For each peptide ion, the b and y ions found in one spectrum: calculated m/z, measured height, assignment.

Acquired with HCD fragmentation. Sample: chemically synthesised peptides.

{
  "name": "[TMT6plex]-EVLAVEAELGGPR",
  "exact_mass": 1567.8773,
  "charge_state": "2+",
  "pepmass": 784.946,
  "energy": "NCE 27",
  "mass_to_charge": [175.119,272.172,329.193,359.213,386.215,458.281,499.299,571.365,628.341,642.402,699.378,741.471,828.421,870.513,927.489,941.551,998.527,1070.593,1111.611,1183.677,1210.679,1240.699],
  "intensity": [400,600,1100,9999,1200,9799,8500,8197,900,7001,6801,5600,5000,6098,5497,1999,8398,7699,8900,2099,7001,1899],
  "label": ["y1","y2","y3","b1","y4","b2","y5","b3","y6","b4","y7","b5","y8","b6","y9","b7","y10","b8","y11","b9","y12","b10"]
}

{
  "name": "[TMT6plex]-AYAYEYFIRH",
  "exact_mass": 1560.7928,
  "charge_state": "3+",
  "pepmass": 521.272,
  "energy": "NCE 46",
  "mass_to_charge": [156.077,301.207,312.178,425.262,464.271,535.308,572.330,698.371,735.394,827.414,864.436],
  "intensity": [2600,5698,900,1500,9999,9701,1899,2199,1200,1300,300],
  "label": ["y1","b1","y2","y3","b2","b3","y4","b4","y5","b5","y6"]
}

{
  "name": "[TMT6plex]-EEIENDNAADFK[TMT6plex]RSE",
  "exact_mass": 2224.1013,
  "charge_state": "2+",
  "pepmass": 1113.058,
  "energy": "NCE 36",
  "mass_to_charge": [359.213,391.194,488.255,601.339,633.836,691.349,730.382,844.425,869.434,895.520,933.955,959.452,996.015,1010.547,1039.531,1073.495,1081.584,1144.532,1152.621,1215.569,1266.664,1330.596,1381.691,1495.734],
  "intensity": [3100,500,6801,2900,2900,300,3501,1200,1200,9999,600,6201,700,900,500,1100,700,900,800,800,3200,2500,500,500],
  "label": ["b1","y3","b2","b3","y9^2+","y10^2+","b4","b5","y13^2+","y5","y14^2+","b6","b13^2+","y6","b14^2+","b7","y7","b8","y8","b9","y9","b10","y10","y11"]
}

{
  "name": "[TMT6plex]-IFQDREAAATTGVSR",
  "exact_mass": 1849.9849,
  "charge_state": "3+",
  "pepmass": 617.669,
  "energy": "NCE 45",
  "mass_to_charge": [175.119,262.151,343.254,361.219,418.241,445.258,490.323,509.780,519.289,545.298,559.799,580.817,616.335,617.313,618.381,620.336,666.859,691.373,717.383,733.408,745.894,754.876,762.410,833.448,838.944,962.490],
  "intensity": [9999,1500,6899,600,2099,2700,4099,800,2300,1400,2199,2900,2700,700,3200,2700,1000,3200,800,4299,1100,600,3300,3999,600,2700],
  "label": ["y1","y2","b1","y3","y4","b5^2+","b2","b6^2+","y5","b7^2+","y11^2+","b8^2+","b9^2+","y12^2+","b3","y6","b10^2+","y7","b11^2+","b4","b12^2+","y14^2+","y8","y9","b14^2+","y10"]
}

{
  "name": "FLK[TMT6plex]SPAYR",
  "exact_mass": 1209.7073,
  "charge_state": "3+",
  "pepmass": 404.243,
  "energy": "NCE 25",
  "mass_to_charge": [175.119,253.640,261.160,297.156,309.712,338.182,353.228,409.219,475.785,506.272,532.327,593.304,618.418,705.450],
  "intensity": [700,1600,1400,500,1899,300,300,800,9999,5400,2400,2800,600,300],
  "label": ["y1","y4^2+","b2","y5^2+","b3^2+","y2","b4^2+","y3","y6^2+","y4","y7^2+","y5","b3","b4"]
}

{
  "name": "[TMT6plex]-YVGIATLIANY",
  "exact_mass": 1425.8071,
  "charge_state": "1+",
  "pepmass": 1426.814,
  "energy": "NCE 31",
  "mass_to_charge": [296.124,393.234,492.302,549.323,662.407,733.445,834.492,947.576,1060.660,1131.698,1245.740],
  "intensity": [200,2600,2800,3999,6401,6401,9999,8798,8100,3601,1500],
  "label": ["y2","b1","b2","b3","b4","b5","b6","b7","b8","b9","b10"]
}

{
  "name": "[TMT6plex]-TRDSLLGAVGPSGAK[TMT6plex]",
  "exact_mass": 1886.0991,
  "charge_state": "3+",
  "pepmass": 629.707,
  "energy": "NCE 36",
  "mass_to_charge": [244.163,296.187,301.677,344.713,373.224,376.276,401.735,422.758,447.313,458.277,486.787,504.334,522.306,571.840,591.366,600.351,602.346,648.877,688.419,692.393,720.904,745.441,756.423,802.462,844.509,915.546,972.568,1043.605,1142.673,1199.695,1285.768],
  "intensity": [200,100,2099,5400,2300,4699,700,200,2600,1300,5000,7099,9999,4399,8700,4799,700,200,6098,600,300,9501,300,500,1200,800,2199,4099,1700,1899,200],
  "label": ["b2^2+","y4^2+","b3^2+","y5^2+","y6^2+","y1","b5^2+","y7^2+","y2","y8^2+","y9^2+","y3","b8^2+","b9^2+","y4","b10^2+","b3","b11^2+","y5","b12^2+","b13^2+","y6","b14^2+","b5","y7","y8","y9","b8","b9","b10","y12"]
}

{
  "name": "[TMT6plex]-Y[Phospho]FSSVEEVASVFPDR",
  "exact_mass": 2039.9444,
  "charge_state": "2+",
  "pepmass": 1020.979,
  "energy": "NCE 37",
  "mass_to_charge": [175.119,290.146,387.199,473.200,534.267,620.268,633.336,707.300,720.367,791.405,794.332,890.473,893.401,1019.516,1022.443,1148.558,1151.486,1247.627,1250.554,1321.591,1334.659,1421.691,1568.759],
  "intensity": [9999,400,4799,5898,3601,1800,900,1100,2300,2099,2199,2600,1899,2099,3200,1999,5000,1300,2099,1400,1600,1800,2099],
  "label": ["y1","y2","y3","b1","y4","b2","y5","b3","y6","y7","b4","y8","b5","y9","b6","y10","b7","y11","b8","b9","y12","y13","y14"]
}

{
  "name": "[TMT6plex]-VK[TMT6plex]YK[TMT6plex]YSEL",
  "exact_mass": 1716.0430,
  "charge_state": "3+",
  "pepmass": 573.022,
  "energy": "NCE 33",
  "mass_to_charge": [132.102,261.145,329.239,343.752,425.284,603.913,685.444,694.913,728.960,793.482,868.498,1031.561],
  "intensity": [2001,1000,7002,6001,2001,4001,1500,9999,1500,2001,2001,2001],
  "label": ["y1","y2","b1","b2^2+","b3^2+","b4^2+","b5^2+","y7^2+","b6^2+","b7^2+","y5","y6"]
}

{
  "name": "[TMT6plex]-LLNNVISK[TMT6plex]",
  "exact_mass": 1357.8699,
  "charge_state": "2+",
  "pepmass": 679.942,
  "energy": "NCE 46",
  "mass_to_charge": [343.254,376.276,456.338,463.308,570.381,576.392,675.460,684.424,783.493,789.503,896.577,903.546,1016.630],
  "intensity": [9999,2600,3200,4199,3200,1899,500,4299,1100,300,200,200,100],
  "label": ["b1","y1","b2","y2","b3","y3","y4","b4","b5","y5","b6","y6","y7"]
}

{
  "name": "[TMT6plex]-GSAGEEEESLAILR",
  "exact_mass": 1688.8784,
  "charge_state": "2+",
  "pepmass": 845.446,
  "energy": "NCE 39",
  "mass_to_charge": [175.119,287.192,288.203,374.224,401.287,472.324,502.282,585.408,631.325,672.440,760.367,801.483,889.410,930.525,1018.453,1059.568,1105.485,1188.611,1218.569,1245.632,1289.606,1316.669,1402.690,1403.701,1515.774],
  "intensity": [9999,3100,1800,3701,1000,1500,1800,800,5297,4799,5400,2700,4299,2199,3100,2400,5200,800,2199,2800,4199,1500,1100,1800,900],
  "label": ["y1","b1","y2","b2","y3","y4","b4","y5","b5","y6","b6","y7","b7","y8","b8","y9","b9","y10","b10","y11","b11","y12","b12","y13","b13"]
}